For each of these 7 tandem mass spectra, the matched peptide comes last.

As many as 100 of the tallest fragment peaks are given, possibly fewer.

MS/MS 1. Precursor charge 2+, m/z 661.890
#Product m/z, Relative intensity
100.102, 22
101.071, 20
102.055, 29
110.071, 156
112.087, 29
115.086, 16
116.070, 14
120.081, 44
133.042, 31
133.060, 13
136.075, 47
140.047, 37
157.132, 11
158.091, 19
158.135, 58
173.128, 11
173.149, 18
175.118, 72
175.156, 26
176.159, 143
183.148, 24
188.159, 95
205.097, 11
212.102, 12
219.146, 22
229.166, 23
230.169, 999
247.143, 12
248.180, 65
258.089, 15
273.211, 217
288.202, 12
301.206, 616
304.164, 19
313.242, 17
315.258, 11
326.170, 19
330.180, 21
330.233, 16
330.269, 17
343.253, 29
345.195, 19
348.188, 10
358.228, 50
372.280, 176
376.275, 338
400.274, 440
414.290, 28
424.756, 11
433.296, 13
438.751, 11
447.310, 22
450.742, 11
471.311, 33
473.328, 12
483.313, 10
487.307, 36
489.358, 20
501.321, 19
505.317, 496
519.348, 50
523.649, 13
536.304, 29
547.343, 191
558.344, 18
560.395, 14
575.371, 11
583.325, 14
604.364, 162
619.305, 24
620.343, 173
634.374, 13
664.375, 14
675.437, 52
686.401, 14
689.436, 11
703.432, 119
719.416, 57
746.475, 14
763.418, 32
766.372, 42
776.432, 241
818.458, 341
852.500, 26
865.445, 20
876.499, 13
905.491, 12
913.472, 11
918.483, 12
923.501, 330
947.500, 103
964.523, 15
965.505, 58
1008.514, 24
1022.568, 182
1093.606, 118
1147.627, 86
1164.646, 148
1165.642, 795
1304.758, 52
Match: [TMT6plex]-AVFGVDEK[TMT6plex]
Confidence: secure, 99%
Other contenders: n/a
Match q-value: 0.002
Residues whose order the peaks leave open: none
Labelled peaks: E immonium at 102.055; F immonium at 120.081; FG internal at 205.097; intact tag at 230.169; VF internal at 247.143; a1 at 273.211; b1 at 301.206; VFG internal at 304.164; a2 at 372.280; y1 at 376.275; b2 at 400.274; y2-H2O at 487.307; y2 at 505.317; a3 at 519.348; b3 at 547.343; b4 at 604.364; y3 at 620.343; a5 at 675.437; b5 at 703.432; y4 at 719.416; y5 at 776.432; b6 at 818.458; y6-H2O at 905.491; y6 at 923.501; b7 at 947.500; y7 at 1022.568

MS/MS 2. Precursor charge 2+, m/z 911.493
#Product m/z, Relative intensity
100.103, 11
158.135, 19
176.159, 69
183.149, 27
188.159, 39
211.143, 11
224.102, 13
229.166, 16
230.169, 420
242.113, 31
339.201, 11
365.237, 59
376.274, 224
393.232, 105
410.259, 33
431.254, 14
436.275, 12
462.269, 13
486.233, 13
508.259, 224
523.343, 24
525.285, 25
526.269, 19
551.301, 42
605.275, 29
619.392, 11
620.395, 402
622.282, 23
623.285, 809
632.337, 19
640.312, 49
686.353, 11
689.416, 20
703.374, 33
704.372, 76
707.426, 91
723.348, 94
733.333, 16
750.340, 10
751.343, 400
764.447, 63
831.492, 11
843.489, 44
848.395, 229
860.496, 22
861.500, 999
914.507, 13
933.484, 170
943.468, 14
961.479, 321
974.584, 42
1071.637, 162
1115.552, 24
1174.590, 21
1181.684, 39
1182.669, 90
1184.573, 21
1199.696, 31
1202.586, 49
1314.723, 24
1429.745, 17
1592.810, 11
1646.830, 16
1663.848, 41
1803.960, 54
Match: [TMT6plex]-YDDQPIPGSPFK[TMT6plex]
Confidence: secure, 99%
Other contenders: n/a
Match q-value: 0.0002
Residues whose order the peaks leave open: none
Labelled peaks: PI-CO internal at 183.149; PI internal at 211.143; PGS-H2O internal at 224.102; intact tag at 230.169; PGS internal at 242.113; QPI internal at 339.201; a1 at 365.237; y1 at 376.274; b1 at 393.232; y6++ at 431.254; PGSPF internal at 486.233; b2 at 508.259; y2 at 523.343; b3-H2O at 605.275; y3 at 620.395; b3 at 623.285; y4-H2O at 689.416; y4 at 707.426; a4 at 723.348; b4-H2O at 733.333; b4 at 751.343; y5 at 764.447; y6-H2O at 843.489; b5 at 848.395; y6 at 861.500; a6 at 933.484; b6-H2O at 943.468; b6 at 961.479; y7 at 974.584; y8 at 1071.637; b8 at 1115.552; a9 at 1174.590; y9-H2O at 1181.684; y9-NH3 at 1182.669; b9-H2O at 1184.573; y9 at 1199.696; b9 at 1202.586; y10 at 1314.723; y11 at 1429.745

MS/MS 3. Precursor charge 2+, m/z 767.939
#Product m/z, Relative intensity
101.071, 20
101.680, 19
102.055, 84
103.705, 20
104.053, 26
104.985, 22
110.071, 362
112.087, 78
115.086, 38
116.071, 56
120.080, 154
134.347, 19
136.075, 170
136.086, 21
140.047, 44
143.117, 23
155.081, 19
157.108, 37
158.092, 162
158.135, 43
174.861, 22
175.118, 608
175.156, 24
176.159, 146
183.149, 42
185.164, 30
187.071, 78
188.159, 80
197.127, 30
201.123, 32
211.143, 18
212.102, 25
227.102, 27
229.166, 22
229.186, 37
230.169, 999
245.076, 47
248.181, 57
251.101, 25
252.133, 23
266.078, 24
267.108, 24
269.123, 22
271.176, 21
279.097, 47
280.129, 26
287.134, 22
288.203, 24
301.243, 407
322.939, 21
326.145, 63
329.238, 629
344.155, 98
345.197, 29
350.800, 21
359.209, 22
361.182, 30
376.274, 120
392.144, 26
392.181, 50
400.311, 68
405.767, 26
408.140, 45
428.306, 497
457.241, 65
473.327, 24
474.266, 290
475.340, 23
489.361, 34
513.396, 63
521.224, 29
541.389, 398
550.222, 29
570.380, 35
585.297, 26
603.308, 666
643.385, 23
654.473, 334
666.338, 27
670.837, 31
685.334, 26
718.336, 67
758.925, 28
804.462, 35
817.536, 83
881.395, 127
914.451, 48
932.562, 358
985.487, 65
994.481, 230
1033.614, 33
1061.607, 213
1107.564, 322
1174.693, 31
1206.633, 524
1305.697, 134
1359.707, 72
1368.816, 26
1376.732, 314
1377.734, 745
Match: [TMT6plex]-VVILYDELGER
Confidence: secure, 99%
Other contenders: n/a
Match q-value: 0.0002
Residues whose order the peaks leave open: G9-E10
Labelled peaks: E immonium at 102.055; R-NH3 immonium at 112.087; Y immonium at 136.075; y1-H2O at 157.108; y1-NH3 at 158.092; y1 at 175.118; GE internal at 187.071; intact tag at 230.169; DE internal at 245.076; YD-CO internal at 251.101; YD internal at 279.097; y2-NH3 at 287.134; a1 at 301.243; b1 at 329.238; y3-NH3 at 344.155; y3 at 361.182; LYD internal at 392.181; a2 at 400.311; YDE internal at 408.140; b2 at 428.306; y4-NH3 at 457.241; y4 at 474.266; a3 at 513.396; LYDE internal at 521.224; b3 at 541.389; y5-H2O at 585.297; y5 at 603.308; b4 at 654.473; y6 at 718.336; precursor-H2O++ at 758.925; b5 at 817.536; y7 at 881.395; b6 at 932.562; y8 at 994.481; a7 at 1033.614; b7 at 1061.607; y9 at 1107.564; b8 at 1174.693; y10 at 1206.633

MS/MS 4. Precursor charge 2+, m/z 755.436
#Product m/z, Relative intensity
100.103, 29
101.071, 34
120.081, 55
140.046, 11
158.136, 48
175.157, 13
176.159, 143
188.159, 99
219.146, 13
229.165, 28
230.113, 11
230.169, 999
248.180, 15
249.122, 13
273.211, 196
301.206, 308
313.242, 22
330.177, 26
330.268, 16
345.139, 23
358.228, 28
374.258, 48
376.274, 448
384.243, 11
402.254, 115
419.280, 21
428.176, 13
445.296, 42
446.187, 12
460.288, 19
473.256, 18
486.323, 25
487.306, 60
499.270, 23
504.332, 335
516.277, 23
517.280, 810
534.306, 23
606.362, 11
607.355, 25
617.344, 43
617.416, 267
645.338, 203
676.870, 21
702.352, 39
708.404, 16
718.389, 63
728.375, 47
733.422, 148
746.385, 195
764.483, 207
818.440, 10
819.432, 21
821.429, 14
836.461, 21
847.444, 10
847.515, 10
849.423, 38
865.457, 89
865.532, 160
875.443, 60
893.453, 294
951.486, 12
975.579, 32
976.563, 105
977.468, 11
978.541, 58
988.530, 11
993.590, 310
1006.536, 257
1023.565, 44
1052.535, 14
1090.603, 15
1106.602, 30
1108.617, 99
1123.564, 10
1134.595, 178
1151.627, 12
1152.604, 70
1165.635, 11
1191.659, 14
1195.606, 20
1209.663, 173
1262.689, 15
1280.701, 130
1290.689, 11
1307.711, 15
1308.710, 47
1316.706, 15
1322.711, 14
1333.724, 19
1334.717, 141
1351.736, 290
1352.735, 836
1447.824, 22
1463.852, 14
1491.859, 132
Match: [TMT6plex]-ATDQTFLQK[TMT6plex]
Confidence: secure, 99%
Other contenders: n/a
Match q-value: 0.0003
Residues whose order the peaks leave open: none
Labelled peaks: Q immonium at 101.071; F immonium at 120.081; QT internal at 230.113; intact tag at 230.169; TF internal at 249.122; a1 at 273.211; b1 at 301.206; TDQ internal at 345.139; a2 at 374.258; y1 at 376.274; b2-H2O at 384.243; b2 at 402.254; TDQT internal at 446.187; y2-H2O at 486.323; y2-NH3 at 487.306; b3-H2O at 499.270; y2 at 504.332; b3 at 517.280; a4 at 617.344; y3 at 617.416; b4 at 645.338; a5 at 718.389; b5-H2O at 728.375; b5 at 746.385; y4 at 764.483; y5-H2O at 847.515; a6 at 865.457; y5 at 865.532; b6-H2O at 875.443; b6 at 893.453; y6-H2O at 975.579; y6-NH3 at 976.563; a7 at 978.541; b7-H2O at 988.530; y6 at 993.590; b7 at 1006.536; y7-H2O at 1090.603; a8 at 1106.602; y7 at 1108.617; b8 at 1134.595; y8-H2O at 1191.659; y8 at 1209.663

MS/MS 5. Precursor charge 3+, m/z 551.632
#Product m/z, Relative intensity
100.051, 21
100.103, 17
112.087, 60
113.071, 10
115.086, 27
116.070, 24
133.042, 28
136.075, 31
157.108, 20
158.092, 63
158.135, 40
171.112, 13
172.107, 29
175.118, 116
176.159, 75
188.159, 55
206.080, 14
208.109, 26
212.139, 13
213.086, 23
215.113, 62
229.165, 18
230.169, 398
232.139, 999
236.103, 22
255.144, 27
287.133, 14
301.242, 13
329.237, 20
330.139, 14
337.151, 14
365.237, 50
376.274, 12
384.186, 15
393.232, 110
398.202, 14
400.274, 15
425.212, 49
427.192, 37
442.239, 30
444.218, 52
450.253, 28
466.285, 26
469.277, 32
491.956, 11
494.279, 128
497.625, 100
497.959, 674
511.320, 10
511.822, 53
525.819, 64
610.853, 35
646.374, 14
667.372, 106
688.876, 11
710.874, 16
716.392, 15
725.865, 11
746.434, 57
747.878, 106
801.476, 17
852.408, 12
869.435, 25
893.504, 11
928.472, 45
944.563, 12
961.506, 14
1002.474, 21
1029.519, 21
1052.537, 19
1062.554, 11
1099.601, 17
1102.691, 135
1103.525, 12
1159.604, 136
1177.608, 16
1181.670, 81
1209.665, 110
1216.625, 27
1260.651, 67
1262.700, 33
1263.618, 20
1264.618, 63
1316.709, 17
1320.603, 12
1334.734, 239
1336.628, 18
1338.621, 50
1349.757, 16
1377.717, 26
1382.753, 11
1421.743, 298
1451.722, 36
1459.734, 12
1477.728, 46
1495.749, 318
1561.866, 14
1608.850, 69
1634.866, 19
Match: [TMT6plex]-YTPTC[Carbamidomethyl]K[TMT6plex]PDGR
Confidence: secure, 99%
Other contenders: n/a
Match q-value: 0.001
Residues whose order the peaks leave open: P7-D8
Labelled peaks: R-NH3 immonium at 112.087; C(cam) immonium at 133.042; Y immonium at 136.075; y1-H2O at 157.108; y1-NH3 at 158.092; y1 at 175.118; y2-NH3 at 215.113; intact tag at 230.169; y2 at 232.139; y3-NH3 at 330.139; a1 at 365.237; b1 at 393.232; y4-NH3 at 427.192; y4 at 444.218; a2 at 466.285; b2 at 494.279; PTC[Carbamidomethyl]K[TMT6plex] internal at 716.392; y5 at 801.476; b5 at 852.408; PTC[Carbamidomethyl]K[TMT6plex]PD internal at 928.472; y6 at 961.506; y7 at 1062.554; y8 at 1159.604; a6 at 1181.670; b6 at 1209.665; y9 at 1260.651; b8 at 1421.743

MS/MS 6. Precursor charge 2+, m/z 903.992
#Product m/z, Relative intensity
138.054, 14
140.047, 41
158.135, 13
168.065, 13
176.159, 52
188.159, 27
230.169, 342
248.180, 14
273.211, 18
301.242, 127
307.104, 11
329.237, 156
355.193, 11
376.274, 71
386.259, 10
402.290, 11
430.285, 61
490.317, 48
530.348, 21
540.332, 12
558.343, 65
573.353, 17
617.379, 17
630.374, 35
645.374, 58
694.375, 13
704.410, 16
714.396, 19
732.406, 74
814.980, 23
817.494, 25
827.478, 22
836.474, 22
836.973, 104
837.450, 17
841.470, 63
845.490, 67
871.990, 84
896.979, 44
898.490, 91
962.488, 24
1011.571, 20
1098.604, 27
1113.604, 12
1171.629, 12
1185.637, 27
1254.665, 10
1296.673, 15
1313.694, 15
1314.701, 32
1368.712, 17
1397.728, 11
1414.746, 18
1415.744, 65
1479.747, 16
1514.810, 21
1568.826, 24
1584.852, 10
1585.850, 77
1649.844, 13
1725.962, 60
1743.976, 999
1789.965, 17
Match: [TMT6plex]-VTQSSLGPNGM[Oxidation]NK[TMT6plex]
Confidence: secure, 99%
Other contenders: n/a
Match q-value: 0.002
Residues whose order the peaks leave open: G7-N9, G10-M11
Labelled peaks: intact tag at 230.169; a1 at 301.242; b1 at 329.237; SLGP internal at 355.193; y1 at 376.274; a2 at 402.290; b2 at 430.285; y2 at 490.317; a3 at 530.348; b3-H2O at 540.332; b3 at 558.343; y3-CH4SO at 573.353; a4 at 617.379; y4-CH4SO at 630.374; b4 at 645.374; y4 at 694.375; a5 at 704.410; b5-H2O at 714.396; b5 at 732.406; a6 at 817.494; b6-H2O at 827.478; y6-CH4SO at 841.470; b6 at 845.490; precursor-CH4SO++ at 871.990; y7-CH4SO at 898.490; y7 at 962.488; y8-CH4SO at 1011.571; y9-CH4SO at 1098.604; b9 at 1113.604; y10-CH4SO at 1185.637; y11-CH4SO at 1313.694; y12-CH4SO at 1414.746

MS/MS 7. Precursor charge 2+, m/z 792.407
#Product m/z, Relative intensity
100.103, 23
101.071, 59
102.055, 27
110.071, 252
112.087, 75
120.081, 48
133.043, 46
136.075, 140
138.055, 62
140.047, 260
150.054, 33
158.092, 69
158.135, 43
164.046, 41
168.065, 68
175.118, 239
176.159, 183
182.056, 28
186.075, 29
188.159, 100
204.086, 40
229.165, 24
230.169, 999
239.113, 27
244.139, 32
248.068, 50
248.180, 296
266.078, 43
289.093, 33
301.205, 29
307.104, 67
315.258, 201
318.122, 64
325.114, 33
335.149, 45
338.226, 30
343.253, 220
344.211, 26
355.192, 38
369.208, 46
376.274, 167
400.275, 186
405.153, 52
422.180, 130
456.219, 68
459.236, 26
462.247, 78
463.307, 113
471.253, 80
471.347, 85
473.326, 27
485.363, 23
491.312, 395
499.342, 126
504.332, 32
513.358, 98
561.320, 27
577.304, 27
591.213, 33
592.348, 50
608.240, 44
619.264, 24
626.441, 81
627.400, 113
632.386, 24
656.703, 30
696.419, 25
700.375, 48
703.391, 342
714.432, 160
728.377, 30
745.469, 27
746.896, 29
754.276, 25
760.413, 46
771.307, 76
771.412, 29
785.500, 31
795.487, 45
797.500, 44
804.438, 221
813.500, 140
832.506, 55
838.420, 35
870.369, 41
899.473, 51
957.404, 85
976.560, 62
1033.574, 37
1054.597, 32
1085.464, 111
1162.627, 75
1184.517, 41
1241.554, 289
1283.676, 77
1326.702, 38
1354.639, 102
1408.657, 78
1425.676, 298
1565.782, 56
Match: [TMT6plex]-LGVQSVYGESC[Carbamidomethyl]R
Confidence: secure, 99%
Other contenders: n/a
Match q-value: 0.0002
Residues whose order the peaks leave open: G8-E9
Labelled peaks: Q immonium at 101.071; E immonium at 102.055; R-NH3 immonium at 112.087; C(cam) immonium at 133.043; Y immonium at 136.075; y1-NH3 at 158.092; y1 at 175.118; intact tag at 230.169; a1 at 315.258; y2-NH3 at 318.122; y2 at 335.149; b1 at 343.253; b2 at 400.275; y3-NH3 at 405.153; y3 at 422.180; a3 at 471.347; b3 at 499.342; y5-NH3 at 591.213; y5 at 608.240; b4 at 627.400; b5-H2O at 696.419; b5 at 714.432; y6-NH3 at 754.276; y6 at 771.307; a6 at 785.500; b6-H2O at 795.487; b6 at 813.500; y7 at 870.369; y8 at 957.404; b7 at 976.560; y9 at 1085.464; b9 at 1162.627; y11 at 1241.554

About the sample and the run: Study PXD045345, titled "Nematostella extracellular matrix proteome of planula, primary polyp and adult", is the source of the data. Taxon: Nematostella vectensis. The enzyme used for digestion was trypsin. The experiment used Q Exactive as its mass spectrometer.